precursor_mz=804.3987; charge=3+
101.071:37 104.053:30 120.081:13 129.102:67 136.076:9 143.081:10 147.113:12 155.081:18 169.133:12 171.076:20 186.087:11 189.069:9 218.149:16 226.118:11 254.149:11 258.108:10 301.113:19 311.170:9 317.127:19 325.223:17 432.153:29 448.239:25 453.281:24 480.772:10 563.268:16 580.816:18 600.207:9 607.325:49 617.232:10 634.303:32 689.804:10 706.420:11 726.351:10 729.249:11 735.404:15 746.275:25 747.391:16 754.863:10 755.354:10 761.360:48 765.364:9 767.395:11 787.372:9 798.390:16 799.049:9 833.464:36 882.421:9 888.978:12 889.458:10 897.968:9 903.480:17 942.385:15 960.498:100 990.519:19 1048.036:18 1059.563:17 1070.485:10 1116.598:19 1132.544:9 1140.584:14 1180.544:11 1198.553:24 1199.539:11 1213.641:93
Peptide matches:
* MGQN(deam)GQEPVKQPGVGVGLADTEAK, very high, 99%
Modified residues: deamidation on N4
Chemical formula: C101H167N29O37S
Precursor error: -2.3 ppm
Bond coverage: 19 of 23
Protein match: Protein piccolo (PCLO, Q9Y6V0)
Measured neutral mass: 2410.174 Da
Stretches of unproven order: G5-Q6, P8-V9, V16-G17, T21-E22
Fragment annotation: y1 (147.113); y2 (218.149); y4 (448.239); y5 (563.268); y6 (634.303); y7 (747.391); y9 (903.480); y10 (960.498); y11 (1059.563); y12 (1116.598); y13 (1213.641); y13^2 (607.325); y15^2 (735.404); y17^2 (833.464); y18^2 (897.968); y20^2 (990.519); y21^2 (1048.036); y23^2 (1140.584); b2 (189.069); b3 (317.127); b4 (432.153); b6 (617.232); b7 (746.275); b9 (942.385); b10 (1070.485); b11 (1198.553); b14^2 (726.351); b15^2 (754.863); b18^2 (889.458); y1-H2O (129.102); y8-NH3 (787.372); y18-H2O^2 (888.978); b6-NH3 (600.207); b7-NH3 (729.249); b11-H2O (1180.544); prec-H2O^3 (798.390); int PG (155.081); int GQ (186.087); int QP (226.118); int PGV (254.149); int QE (258.108); int GQN(deam) (301.113); int PGVG (311.170); int PVK (325.223); int PVKQ (453.281); imm. Q (101.071); imm. M (104.053)

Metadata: Sampled organism(s): Homo sapiens. Conditions of this sample: material: brain; extract: sarkosyl-insoluble fraction; method: label-free LC-MS/MS, Q Exactive Plus. Enzyme used for proteolysis: trypsin. Fragmented by HCD.